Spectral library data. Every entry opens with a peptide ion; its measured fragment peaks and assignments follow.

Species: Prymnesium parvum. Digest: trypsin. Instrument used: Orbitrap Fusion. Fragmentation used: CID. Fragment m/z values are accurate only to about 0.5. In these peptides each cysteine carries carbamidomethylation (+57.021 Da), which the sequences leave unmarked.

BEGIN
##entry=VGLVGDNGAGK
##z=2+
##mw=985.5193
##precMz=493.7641
mz[887.40] = 7.7 y10
mz[830.42] = 3.0 y9
mz[758.39] = 3.9
mz[755.43] = 7.8 a9
mz[754.54] = 5.7
mz[753.39] = 5.6
mz[745.38] = 15.7
mz[717.39] = 45.1 y8
mz[710.33] = 5.0
mz[669.32] = 5.4
mz[668.81] = 14.4
mz[668.36] = 25.8
mz[643.41] = 4.1
mz[642.31] = 3.3
mz[632.86] = 10.7
mz[624.41] = 2.7
mz[618.34] = 100.0 y7
mz[617.26] = 3.0
mz[585.49] = 3.4
mz[585.15] = 3.2
mz[569.37] = 3.9
mz[568.83] = 6.2
mz[561.26] = 9.2 y6
mz[487.56] = 7.7
mz[487.14] = 3.2
mz[485.27] = 8.9
mz[484.77] = 24.9 p-H2O 2+
mz[484.26] = 17.1
mz[481.91] = 3.7
mz[476.59] = 4.2
mz[476.26] = 4.2
mz[475.79] = 10.8
mz[475.29] = 18.3
mz[467.17] = 3.1
mz[466.22] = 7.1
mz[461.24] = 3.4
mz[458.27] = 3.6
mz[449.05] = 2.7
mz[446.19] = 8.6 y5
mz[445.89] = 8.0
mz[445.52] = 2.8
mz[444.20] = 3.1 y10 2+
mz[435.93] = 6.4
mz[426.30] = 3.6 b5
mz[415.64] = 14.9 y9 2+
mz[402.15] = 4.0
mz[398.26] = 2.9 a5
mz[372.27] = 2.7
mz[370.02] = 3.7
mz[369.28] = 26.8 b4
mz[343.08] = 3.3
mz[341.25] = 28.9 a4
mz[270.19] = 29.7 b3
mz[242.15] = 7.2 a3
mz[233.17] = 3.3
mz[228.18] = 3.2
mz[225.22] = 9.5
mz[213.09] = 3.1
mz[205.08] = 3.6
mz[204.16] = 5.4 y2
mz[203.14] = 3.2
mz[200.14] = 3.0
mz[175.10] = 5.0
mz[143.11] = 3.3
END
Posterior probability: 99%